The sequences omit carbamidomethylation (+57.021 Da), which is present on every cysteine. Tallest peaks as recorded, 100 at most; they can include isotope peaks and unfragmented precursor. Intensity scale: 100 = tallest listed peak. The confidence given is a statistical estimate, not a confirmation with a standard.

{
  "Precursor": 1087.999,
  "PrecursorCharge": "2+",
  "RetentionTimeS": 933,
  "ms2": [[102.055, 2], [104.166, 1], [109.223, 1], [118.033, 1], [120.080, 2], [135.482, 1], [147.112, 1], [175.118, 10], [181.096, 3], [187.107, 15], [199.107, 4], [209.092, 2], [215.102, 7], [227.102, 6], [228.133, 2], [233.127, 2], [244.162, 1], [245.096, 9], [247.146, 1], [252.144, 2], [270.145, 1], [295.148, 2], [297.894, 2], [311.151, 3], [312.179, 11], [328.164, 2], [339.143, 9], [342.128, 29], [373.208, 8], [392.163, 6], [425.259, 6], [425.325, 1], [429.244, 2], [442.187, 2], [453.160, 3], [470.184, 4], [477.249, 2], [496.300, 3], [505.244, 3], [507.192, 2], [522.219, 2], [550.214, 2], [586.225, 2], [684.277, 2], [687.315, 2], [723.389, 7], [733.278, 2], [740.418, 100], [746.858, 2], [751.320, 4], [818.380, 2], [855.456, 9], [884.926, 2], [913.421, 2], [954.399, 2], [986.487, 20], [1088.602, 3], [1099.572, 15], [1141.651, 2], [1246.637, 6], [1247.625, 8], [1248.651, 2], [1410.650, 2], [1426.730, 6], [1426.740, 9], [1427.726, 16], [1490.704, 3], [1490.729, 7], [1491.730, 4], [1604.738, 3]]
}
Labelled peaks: 175.118 (y1+ +R), 312.179 (y2+ +H), 425.259 (y3+ +I), 496.300 (y4+ +A), 740.418 (y6+ +PF), 855.456 (y7+ +D), 986.487 (y8+ +M), 1099.572 (y9+ +L), 1246.637 (y10+ +F), 1490.729 (y12+ +PM[Oxidation]), 215.102 (b2+ +DV), 295.148 (y2-NH3+), 723.389 (y6-NH3+), 1426.730 (y12-CH4SO+), 187.107 (a2+), 199.107 (internal EP-CO), 209.092 (internal EP-H2O), 227.102 (internal EP), 245.096 (internal PM[Oxidation]), 342.128 (internal PED), 392.163 (internal PM[Oxidation]F), 505.244 (internal PM[Oxidation]FL), 507.192 (internal DPM[Oxidation]F), 751.320 (internal PM[Oxidation]FLMD), 102.055 (immonium E), 120.080 (immonium F), 1491.730 (y12+ M+1)
Leading candidate: DVEPEDPM[Oxidation]FLMDPFAIHR
Estimated probability: 0.99
Alternative assignments: none
Chemical formula: C97H143N23O30S2 | Bond coverage: 11 of 17 | Neutral mass: 2173.983 Da

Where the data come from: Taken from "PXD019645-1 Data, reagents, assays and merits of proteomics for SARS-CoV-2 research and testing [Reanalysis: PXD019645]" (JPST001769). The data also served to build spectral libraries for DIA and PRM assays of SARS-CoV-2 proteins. For digestion, trypsin was used. Run on Orbitrap Fusion Lumos.